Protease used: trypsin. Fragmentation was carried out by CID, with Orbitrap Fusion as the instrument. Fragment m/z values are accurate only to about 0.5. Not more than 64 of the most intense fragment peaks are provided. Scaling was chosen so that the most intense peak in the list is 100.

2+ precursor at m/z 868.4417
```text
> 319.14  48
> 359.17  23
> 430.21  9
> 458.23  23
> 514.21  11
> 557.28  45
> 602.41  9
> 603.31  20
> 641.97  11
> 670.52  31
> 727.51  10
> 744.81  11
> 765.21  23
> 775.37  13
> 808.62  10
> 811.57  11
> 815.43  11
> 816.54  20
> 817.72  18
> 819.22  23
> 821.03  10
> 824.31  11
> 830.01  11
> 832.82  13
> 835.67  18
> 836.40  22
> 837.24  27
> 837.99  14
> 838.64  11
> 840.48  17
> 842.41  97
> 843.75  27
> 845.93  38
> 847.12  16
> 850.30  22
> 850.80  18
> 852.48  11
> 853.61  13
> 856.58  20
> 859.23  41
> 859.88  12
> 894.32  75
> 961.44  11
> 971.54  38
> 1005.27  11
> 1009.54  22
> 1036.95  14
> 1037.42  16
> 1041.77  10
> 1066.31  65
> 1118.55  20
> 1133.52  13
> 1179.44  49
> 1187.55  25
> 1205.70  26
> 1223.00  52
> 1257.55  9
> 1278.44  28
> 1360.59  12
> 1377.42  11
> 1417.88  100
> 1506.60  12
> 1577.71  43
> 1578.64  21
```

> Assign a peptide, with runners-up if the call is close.
[TMT6plex]-EVVLGDEFSPDGSR (99%)

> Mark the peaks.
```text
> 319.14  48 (y(3))
> 359.17  23 (b(1))
> 430.21  9 (a(2))
> 458.23  23 (b(2))
> 514.21  11 (y(5)-NH3)
> 557.28  45 (b(3))
> 602.41  9 (unassigned)
> 603.31  20 (unassigned)
> 641.97  11 (unassigned)
> 670.52  31 (b(4))
> 727.51  10 (b(5))
> 744.81  11 (unassigned)
> 765.21  23 (y(7))
> 775.37  13 (unassigned)
> 808.62  10 (unassigned)
> 811.57  11 (unassigned)
> 815.43  11 (unassigned)
> 816.54  20 (unassigned)
> 817.72  18 (unassigned)
> 819.22  23 (unassigned)
> 821.03  10 (unassigned)
> 824.31  11 (b(6)-H2O)
> 830.01  11 (unassigned)
> 832.82  13 (unassigned)
> 835.67  18 (unassigned)
> 836.40  22 (unassigned)
> 837.24  27 (unassigned)
> 837.99  14 (unassigned)
> 838.64  11 (unassigned)
> 840.48  17 (unassigned)
> 842.41  97 (b(6))
> 843.75  27 (unassigned)
> 845.93  38 (unassigned)
> 847.12  16 (unassigned)
> 850.30  22 (unassigned)
> 850.80  18 (unassigned)
> 852.48  11 (unassigned)
> 853.61  13 (unassigned)
> 856.58  20 (unassigned)
> 859.23  41 (parent-H2O(2+))
> 859.88  12 (unassigned)
> 894.32  75 (y(8))
> 961.44  11 (unassigned)
> 971.54  38 (b(7))
> 1005.27  11 (unassigned)
> 1009.54  22 (y(9))
> 1036.95  14 (unassigned)
> 1037.42  16 (unassigned)
> 1041.77  10 (unassigned)
> 1066.31  65 (y(10))
> 1118.55  20 (b(8))
> 1133.52  13 (unassigned)
> 1179.44  49 (y(11))
> 1187.55  25 (b(9)-H2O)
> 1205.70  26 (b(9))
> 1223.00  52 (unassigned)
> 1257.55  9 (unassigned)
> 1278.44  28 (y(12))
> 1360.59  12 (y(13)-NH3)
> 1377.42  11 (y(13))
> 1417.88  100 (b(11))
> 1506.60  12 (unassigned)
> 1577.71  43 (unassigned)
> 1578.64  21 (unassigned)
```

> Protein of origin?
Phosphoribosylaminoimidazole-succinocarboxamide synthase (purC, P0A7D9), residues 186 to 199.